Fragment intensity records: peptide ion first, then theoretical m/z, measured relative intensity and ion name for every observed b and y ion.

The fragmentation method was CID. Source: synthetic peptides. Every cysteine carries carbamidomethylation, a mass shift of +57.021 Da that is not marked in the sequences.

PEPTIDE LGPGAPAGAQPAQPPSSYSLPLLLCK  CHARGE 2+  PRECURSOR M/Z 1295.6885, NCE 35
396.224 1 b5
420.228 2 y3
493.277 1 b6
533.312 2 y4
564.314 2 b7
621.336 1 b8
646.396 1 y5
692.373 4 b9
743.448 17 y6
801.932 1 y14 2+
820.431 12 b10
837.450 1 y15 2+
856.532 2 y7
885.977 1 y16 2+
917.484 1 b11
943.565 4 y8
950.006 1 y17 2+
985.524 1 y18 2+
988.521 4 b12
1014.035 1 y19 2+
1106.628 2 y9
1116.580 49 b13
1133.599 2 y22 2+
1162.109 1 y23 2+
1193.660 2 y10
1210.636 31 y24 2+
1213.632 1 b14
1239.146 1 y25 2+
1280.692 1 y11
1310.685 1 b15
1377.745 3 y12
1397.717 1 b16
1474.797 100 y13
1484.749 1 b17
1602.856 3 y14
1647.812 2 b18
1673.893 1 y15
1734.845 1 b19
1770.946 36 y16
1847.929 8 b20
1899.004 2 y17
1944.981 1 b21
1970.042 1 y18

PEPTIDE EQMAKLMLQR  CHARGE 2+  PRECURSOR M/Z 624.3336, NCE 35
175.119 1 y1
258.108 13 b2
294.644 1 b5 2+
303.178 12 y2
351.186 1 b6 2+
389.149 7 b3
394.744 7 y6 2+
416.262 23 y3
430.263 8 y7 2+
460.186 6 b4
473.248 3 b8 2+
495.783 30 y8 2+
537.278 3 b9 2+
547.302 67 y4
559.812 22 y9 2+
588.281 9 b5
660.386 100 y5
701.365 13 b6
788.481 56 y6
832.406 6 b7
859.518 52 y7
945.490 12 b8
990.559 41 y8
1073.548 8 b9
1118.617 1 y9

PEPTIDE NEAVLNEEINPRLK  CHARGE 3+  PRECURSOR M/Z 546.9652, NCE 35
208.653 1 y3 2+
244.093 11 b2
257.179 1 y4 2+
260.197 1 y2
314.200 1 y5 2+
315.130 8 b3
370.742 1 y6 2+
414.198 4 b4
416.298 1 y3
435.264 1 y7 2+
499.785 1 y8 2+
527.282 1 b5
556.807 4 y9 2+
613.349 20 y10 2+
627.394 1 y5
641.325 1 b6
662.883 21 y11 2+
690.349 1 b12 2+
698.401 100 y12 2+
740.478 1 y6
746.891 1 b13 2+
762.923 2 y13 2+
869.520 1 y7
899.411 1 b8
998.563 1 y8
1012.495 1 b9
1126.537 1 b10
1225.690 1 y10

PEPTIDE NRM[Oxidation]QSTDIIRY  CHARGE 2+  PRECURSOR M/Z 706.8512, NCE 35
271.151 4 b2
317.142 1 b5 2+
338.182 5 y2
340.192 1 y5 2+
367.666 1 b6 2+
418.187 1 b3
425.180 1 b7 2+
434.232 2 y7 2+
451.266 4 y3
481.722 2 b8 2+
498.261 1 y8 2+
538.264 1 b9 2+
546.245 2 b4
564.350 100 y4
616.314 31 b10 2+
633.277 5 b5
649.830 2 y10 2+
679.377 6 y5
734.325 1 b6
780.425 3 y6
849.352 50 b7
867.457 5 y7
962.436 6 b8
995.516 4 y8
1075.520 4 b9
1142.551 4 y9

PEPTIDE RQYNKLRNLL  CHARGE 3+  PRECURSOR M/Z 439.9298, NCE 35
132.102 8 y1
143.087 1 b2 2+
224.619 1 b3 2+
245.186 4 y2
258.169 1 y4 2+
281.640 2 b4 2+
285.167 20 b2
314.711 7 y5 2+
345.688 2 b5 2+
378.758 16 y6 2+
402.230 100 b6 2+
435.780 1 y7 2+
448.230 24 b3
480.280 12 b7 2+
515.330 52 y4
517.311 4 y8 2+
537.302 53 b8 2+
562.273 38 b4
581.341 2 y9 2+
593.844 92 b9 2+
628.414 76 y5
690.368 19 b5
756.509 7 y6
803.452 1 b6
870.552 1 y7
1033.615 1 y8
1161.674 1 y9

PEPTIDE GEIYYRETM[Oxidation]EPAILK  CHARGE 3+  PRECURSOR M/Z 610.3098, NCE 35
187.071 4 b2
187.144 4 y3 2+
260.197 1 y2
271.189 1 y5 2+
300.155 8 b3
373.281 1 y3
391.695 1 b6 2+
409.228 1 y7 2+
444.318 1 y4
456.217 1 b7 2+
459.752 3 y8 2+
463.219 4 b4
506.740 2 b8 2+
524.273 1 y9 2+
541.371 4 y5
580.258 2 b9 2+
602.324 6 y10 2+
626.282 1 b5
644.779 2 b10 2+
670.413 4 y6
683.855 40 y11 2+
728.824 1 b12 2+
765.387 100 y12 2+
782.383 1 b6
785.366 2 b13 2+
817.449 3 y7
821.929 62 y13 2+
841.908 2 b14 2+
911.426 1 b7
918.496 1 y8
1012.473 1 b8
1047.539 1 y9
1159.509 1 b9
1203.640 1 y10
1288.551 1 b10
1456.641 1 b12

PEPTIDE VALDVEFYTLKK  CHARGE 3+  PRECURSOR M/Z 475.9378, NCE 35
147.113 1 y1
171.113 14 b2
194.650 1 y3 2+
245.173 1 y4 2+
275.208 1 y2
284.197 1 b3
326.705 1 y5 2+
388.292 1 y3
399.224 2 b4
400.239 4 y6 2+
464.761 2 y7 2+
489.340 1 y4
498.292 1 b5
514.295 11 y8 2+
571.808 14 y9 2+
640.350 1 b11 2+
652.403 1 y5
663.869 100 y11 2+
774.403 1 b7
799.471 1 y6
928.514 1 y7
937.467 1 b8
1027.582 1 y8
1038.514 1 b9
1142.609 1 y9
1151.598 1 b10

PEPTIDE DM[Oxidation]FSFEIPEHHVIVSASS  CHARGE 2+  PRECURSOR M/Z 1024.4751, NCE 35
351.151 1 y4
410.138 3 b3
450.219 5 y5
497.170 4 b4
533.270 1 y10 2+
563.304 4 y6
625.263 1 b10 2+
638.338 1 y12 2+
644.238 3 b5
662.372 2 y7
693.793 4 b11 2+
702.859 1 y13 2+
743.327 24 b12 2+
773.281 16 b6
776.394 4 y14 2+
799.869 44 b13 2+
819.910 3 y15 2+
849.403 100 b14 2+
886.365 24 b7
892.919 29 b15 2+
893.444 29 y16 2+
928.438 33 b16 2+
936.490 8 y9
966.962 19 y17 2+
971.954 58 b17 2+
983.418 12 b8
1065.532 3 y10
1112.460 2 b9
1162.585 97 y11
1249.519 3 b10
1275.669 17 y12
1386.578 5 b11
1404.712 8 y13
1485.647 11 b12
1551.780 5 y14
1598.731 14 b13
1638.812 3 y15
1697.799 3 b14
1784.831 1 b15
1785.881 1 y16
1855.868 1 b16

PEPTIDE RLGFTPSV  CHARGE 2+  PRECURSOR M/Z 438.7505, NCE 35
205.118 16 y2
270.192 1 b2
288.169 1 b5 2+
302.171 77 y3
336.695 4 b6 2+
380.211 22 b7 2+
403.219 20 y4
474.282 18 b4
550.287 1 y5
575.330 100 b5
607.309 1 y6
672.383 16 b6
720.393 1 y7
759.415 31 b7